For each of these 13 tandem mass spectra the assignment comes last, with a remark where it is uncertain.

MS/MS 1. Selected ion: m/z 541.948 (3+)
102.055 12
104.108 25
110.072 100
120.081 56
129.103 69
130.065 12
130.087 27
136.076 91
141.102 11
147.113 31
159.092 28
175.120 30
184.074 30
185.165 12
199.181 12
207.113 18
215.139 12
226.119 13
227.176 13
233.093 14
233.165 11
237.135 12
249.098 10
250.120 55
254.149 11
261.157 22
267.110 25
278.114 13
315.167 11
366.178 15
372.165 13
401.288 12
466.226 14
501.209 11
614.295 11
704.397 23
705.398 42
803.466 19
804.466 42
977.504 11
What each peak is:
147.113,y1
261.157,y2
372.165,b3
501.209,b4
614.295,b5
129.103,y1-H2O
130.087,y1-NH3
207.113,a2
366.178,internal VEH
102.055,imm. E
110.072,imm. H
136.076,imm. Y
159.092,imm. W
Likeliest peptide: YAHEIWVEHVVNK
Estimated probability: 90%

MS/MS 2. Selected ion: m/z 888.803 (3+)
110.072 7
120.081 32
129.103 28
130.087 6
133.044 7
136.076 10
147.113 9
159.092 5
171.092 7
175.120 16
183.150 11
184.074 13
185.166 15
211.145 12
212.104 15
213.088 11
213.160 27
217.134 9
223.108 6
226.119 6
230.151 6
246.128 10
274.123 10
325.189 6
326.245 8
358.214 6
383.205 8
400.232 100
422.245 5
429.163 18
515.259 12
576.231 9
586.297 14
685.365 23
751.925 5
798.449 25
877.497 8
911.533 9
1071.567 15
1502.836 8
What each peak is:
147.113,y1
877.497,y7
1502.836,y13
751.925,y13²⁺
576.231,b5
129.103,y1-H2O
130.087,y1-NH3
217.134,a2
110.072,imm. H
120.081,imm. F
Likeliest peptide: FPDTDPLFTKPTVSQIHLSFFVK
Estimated probability: 60%
Competing matches: other 40%

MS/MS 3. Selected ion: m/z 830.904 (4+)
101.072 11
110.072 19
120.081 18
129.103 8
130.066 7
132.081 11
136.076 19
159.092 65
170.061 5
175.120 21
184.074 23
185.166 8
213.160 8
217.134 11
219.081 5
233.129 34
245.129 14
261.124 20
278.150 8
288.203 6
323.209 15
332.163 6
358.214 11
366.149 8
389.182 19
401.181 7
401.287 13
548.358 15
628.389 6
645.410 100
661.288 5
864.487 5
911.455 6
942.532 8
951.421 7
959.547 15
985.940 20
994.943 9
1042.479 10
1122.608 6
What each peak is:
175.120,y1
288.203,y2
401.287,y3
548.358,y4
645.410,y5
323.209,y5²⁺
959.547,y7
1122.608,y8
219.081,b2
366.149,b3
951.421,b16²⁺
994.943,b17²⁺
628.389,y5-NH3
942.532,y7-NH3
985.940,b17-H2O²⁺
1042.479,b18-H2O²⁺
217.134,internal PF-CO
233.129,internal PY-CO
245.129,internal PF
261.124,internal PY
332.163,internal PYA
358.214,internal PFL
389.182,internal PYQ
101.072,imm. Q
110.072,imm. H
120.081,imm. F
136.076,imm. Y
159.092,imm. W
Likeliest peptide: SMFWHNNQLTSSHPYASLPYQWPFLLR
Estimated probability: 90%

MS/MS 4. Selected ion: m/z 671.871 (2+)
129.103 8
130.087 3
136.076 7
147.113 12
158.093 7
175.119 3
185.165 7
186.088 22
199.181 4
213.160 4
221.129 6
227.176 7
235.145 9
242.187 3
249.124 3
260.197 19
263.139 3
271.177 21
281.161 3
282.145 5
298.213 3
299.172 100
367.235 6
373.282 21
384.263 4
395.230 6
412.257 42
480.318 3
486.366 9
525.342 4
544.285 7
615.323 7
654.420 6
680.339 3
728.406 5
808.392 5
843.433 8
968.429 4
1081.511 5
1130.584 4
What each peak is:
175.119,y1
544.285,y5
843.433,y8
1130.584,y11
213.160,b2
158.093,y1-NH3
185.165,a2
Likeliest peptide: LVTSVDIAPNTGR
Estimated probability: 90%

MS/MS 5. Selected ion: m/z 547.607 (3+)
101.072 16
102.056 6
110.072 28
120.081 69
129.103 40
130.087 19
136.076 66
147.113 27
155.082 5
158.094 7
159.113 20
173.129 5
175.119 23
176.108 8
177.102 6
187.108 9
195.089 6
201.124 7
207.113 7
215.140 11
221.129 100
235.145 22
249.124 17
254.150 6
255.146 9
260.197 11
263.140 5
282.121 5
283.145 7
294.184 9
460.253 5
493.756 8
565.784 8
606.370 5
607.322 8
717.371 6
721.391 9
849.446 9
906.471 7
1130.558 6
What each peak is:
147.113,y1
260.197,y2
606.370,y6
721.391,y7
849.446,y8
493.756,y9²⁺
1130.558,y11
565.784,y11²⁺
249.124,b2
129.103,y1-H2O
130.087,y1-NH3
221.129,a2
159.113,internal VS-CO
187.108,internal VS
195.089,internal GH
235.145,internal YV-CO
263.140,internal YV
282.121,internal SGH
101.072,imm. Q
110.072,imm. H
120.081,imm. F
136.076,imm. Y
Likeliest peptide: TFYVSGHQDFAGALK
Estimated probability: 99%

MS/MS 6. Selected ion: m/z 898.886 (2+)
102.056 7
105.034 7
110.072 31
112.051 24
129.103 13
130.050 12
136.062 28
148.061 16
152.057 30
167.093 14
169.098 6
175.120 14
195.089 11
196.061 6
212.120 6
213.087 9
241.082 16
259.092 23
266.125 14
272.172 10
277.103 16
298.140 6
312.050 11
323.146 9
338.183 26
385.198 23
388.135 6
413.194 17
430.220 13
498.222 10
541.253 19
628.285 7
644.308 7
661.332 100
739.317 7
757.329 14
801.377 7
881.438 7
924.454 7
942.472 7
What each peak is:
175.120,y1
338.183,y2
661.332,y5
413.194,b4
541.253,b5
628.285,b6
757.329,b7
644.308,y5-NH3
942.472,y8-H3PO4
739.317,b7-H2O
385.198,a4
167.093,internal GH-CO
195.089,internal GH
266.125,internal HQ
323.146,internal GHQ
102.056,imm. E
110.072,imm. H
Likeliest peptide: FAGHQSEPTT[Phospho]PPEYR
Estimated probability: 80%
Competing matches: FAGHQSEPT[Phospho]TPPEYR 20%

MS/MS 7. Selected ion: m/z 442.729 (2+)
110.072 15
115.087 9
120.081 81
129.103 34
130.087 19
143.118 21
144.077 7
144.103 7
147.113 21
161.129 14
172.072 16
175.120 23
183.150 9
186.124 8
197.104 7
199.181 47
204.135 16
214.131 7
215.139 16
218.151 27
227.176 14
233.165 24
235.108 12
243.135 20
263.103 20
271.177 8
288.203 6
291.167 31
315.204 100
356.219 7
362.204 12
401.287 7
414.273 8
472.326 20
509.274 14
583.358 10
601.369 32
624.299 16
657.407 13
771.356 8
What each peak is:
147.113,y1
204.135,y2
291.167,y3
362.204,y4
509.274,y5
624.299,y6
129.103,y1-H2O
130.087,y1-NH3
186.124,y2-H2O
233.165,a2
120.081,imm. F
Likeliest peptide: IFDFASGK
Estimated probability: 99%

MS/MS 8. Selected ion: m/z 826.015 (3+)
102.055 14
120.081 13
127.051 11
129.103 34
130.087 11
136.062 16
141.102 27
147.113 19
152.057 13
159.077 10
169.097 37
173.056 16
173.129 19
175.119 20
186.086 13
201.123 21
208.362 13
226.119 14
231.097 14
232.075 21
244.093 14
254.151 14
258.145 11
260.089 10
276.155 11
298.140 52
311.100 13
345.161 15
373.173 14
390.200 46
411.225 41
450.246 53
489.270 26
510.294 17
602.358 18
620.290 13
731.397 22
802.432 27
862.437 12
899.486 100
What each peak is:
147.113,y1
276.155,y2
390.200,y3
489.270,y4
602.358,y5
731.397,y6
802.432,y7
899.486,y8
450.246,y8²⁺
173.056,b2
260.089,b3
129.103,y1-H2O
130.087,y1-NH3
258.145,y2-H2O
373.173,y3-NH3
141.102,internal PA-CO
169.097,internal PA
231.097,internal TE
244.093,internal NE
298.140,internal PAE
411.225,internal PAEL
510.294,internal PAELV
102.055,imm. E
Likeliest peptide: GDSS[Phospho]AGSRPDS[Phospho]ATEVPAELVNEK
Estimated probability: 25%
Competing matches: GDSS[Phospho]AGSRPDSAT[Phospho]EVPAELVNEK 20%; GDSS[Phospho]AGS[Phospho]RPDSATEVPAELVNEK 15%; GDSSAGS[Phospho]RPDS[Phospho]ATEVPAELVNEK 10%; other 30%

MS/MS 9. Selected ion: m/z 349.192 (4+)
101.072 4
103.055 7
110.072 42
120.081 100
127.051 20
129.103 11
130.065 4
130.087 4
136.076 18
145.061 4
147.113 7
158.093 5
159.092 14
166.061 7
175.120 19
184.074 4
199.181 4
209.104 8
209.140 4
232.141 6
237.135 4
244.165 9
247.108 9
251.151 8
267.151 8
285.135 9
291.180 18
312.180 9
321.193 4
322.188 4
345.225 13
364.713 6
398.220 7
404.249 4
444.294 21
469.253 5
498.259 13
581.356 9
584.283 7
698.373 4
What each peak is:
175.120,y1
312.180,y2
498.259,y3
698.373,y5
158.093,y1-NH3
209.104,internal AH
251.151,internal HL
322.188,internal AHL
110.072,imm. H
120.081,imm. F
159.092,imm. W
Likeliest peptide: FNAHLISIWHR
Estimated probability: 90%

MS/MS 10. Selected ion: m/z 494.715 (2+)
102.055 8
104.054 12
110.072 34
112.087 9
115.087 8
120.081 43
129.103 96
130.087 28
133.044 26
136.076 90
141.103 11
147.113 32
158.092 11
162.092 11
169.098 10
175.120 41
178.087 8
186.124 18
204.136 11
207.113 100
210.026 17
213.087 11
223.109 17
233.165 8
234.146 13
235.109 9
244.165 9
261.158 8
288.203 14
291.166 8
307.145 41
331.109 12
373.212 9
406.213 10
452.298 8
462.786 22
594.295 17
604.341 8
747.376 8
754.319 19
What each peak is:
147.113,y1
307.145,y2
406.213,y3
594.295,y5
754.319,y6
235.109,b2
129.103,y1-H2O
130.087,y1-NH3
207.113,a2
120.081,imm. F
133.044,imm. C(cam)
Likeliest peptide: SFC[Carbamidomethyl]STVC[Carbamidomethyl]K
Estimated probability: 99%

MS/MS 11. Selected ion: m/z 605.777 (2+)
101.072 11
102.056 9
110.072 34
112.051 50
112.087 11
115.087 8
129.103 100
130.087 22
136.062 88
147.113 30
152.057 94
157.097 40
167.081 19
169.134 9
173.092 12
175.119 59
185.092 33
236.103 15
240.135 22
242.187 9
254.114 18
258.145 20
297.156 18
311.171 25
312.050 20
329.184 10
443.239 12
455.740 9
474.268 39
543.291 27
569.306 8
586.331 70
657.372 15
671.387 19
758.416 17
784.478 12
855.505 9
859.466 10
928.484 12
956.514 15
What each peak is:
175.119,y1
586.331,y5
657.372,y6
329.184,y6²⁺
758.416,y7
859.466,y8
185.092,b2
569.306,y5-NH3
928.484,y9-H3PO4
167.081,b2-H2O
254.114,b3-H3PO4
157.097,a2
112.087,imm. R-NH3
Likeliest peptide: SPS[Phospho]TTAPSINR
Estimated probability: 75%
Competing matches: S[Phospho]PSTTAPSINR 20%

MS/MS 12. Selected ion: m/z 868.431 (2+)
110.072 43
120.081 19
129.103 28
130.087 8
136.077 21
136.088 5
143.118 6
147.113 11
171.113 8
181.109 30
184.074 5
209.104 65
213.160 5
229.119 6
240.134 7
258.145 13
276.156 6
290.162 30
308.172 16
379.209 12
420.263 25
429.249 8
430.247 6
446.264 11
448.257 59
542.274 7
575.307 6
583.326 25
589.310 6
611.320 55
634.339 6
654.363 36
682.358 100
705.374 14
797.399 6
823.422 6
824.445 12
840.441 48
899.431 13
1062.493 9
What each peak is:
147.113,y1
276.156,y2
446.264,y4
575.307,y5
209.104,b2
308.172,b3
379.209,b4
542.274,b5
899.431,b8
1062.493,b9
129.103,y1-H2O
130.087,y1-NH3
258.145,y2-H2O
290.162,b3-H2O
181.109,a2
110.072,imm. H
136.077,imm. Y
Likeliest peptide: HAVAYLEDYVEAVEK
Estimated probability: 99%

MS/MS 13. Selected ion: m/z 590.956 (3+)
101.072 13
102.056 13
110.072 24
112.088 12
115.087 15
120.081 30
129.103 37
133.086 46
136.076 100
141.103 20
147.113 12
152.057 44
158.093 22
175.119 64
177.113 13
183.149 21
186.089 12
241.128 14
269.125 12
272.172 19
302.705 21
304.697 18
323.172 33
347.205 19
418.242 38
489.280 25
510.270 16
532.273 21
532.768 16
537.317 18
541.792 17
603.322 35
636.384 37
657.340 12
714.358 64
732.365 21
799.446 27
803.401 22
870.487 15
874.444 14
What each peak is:
175.119,y1
347.205,y3
418.242,y4
489.280,y5
603.322,y6
732.365,y7
803.401,y8
874.444,y9
158.093,y1-NH3
714.358,y7-H2O
241.128,b2-NH3
537.317,b5-H3PO4
636.384,b6-H3PO4
799.446,b7-H3PO4
870.487,b8-H3PO4
186.089,internal NA
102.056,imm. E
112.088,imm. R-NH3
136.076,imm. Y
Likeliest peptide: TRPLS[Phospho]VYAAENAAATR
Estimated probability: 80%
Competing matches: T[Phospho]RPLSVYAAENAAATR 15%

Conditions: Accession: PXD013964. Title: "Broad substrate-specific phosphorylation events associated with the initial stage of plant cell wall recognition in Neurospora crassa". Sample from Neurospora crassa. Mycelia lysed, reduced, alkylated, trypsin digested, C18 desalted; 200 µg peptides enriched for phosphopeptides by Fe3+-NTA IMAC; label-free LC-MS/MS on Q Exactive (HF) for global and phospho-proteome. Enzyme: trypsin.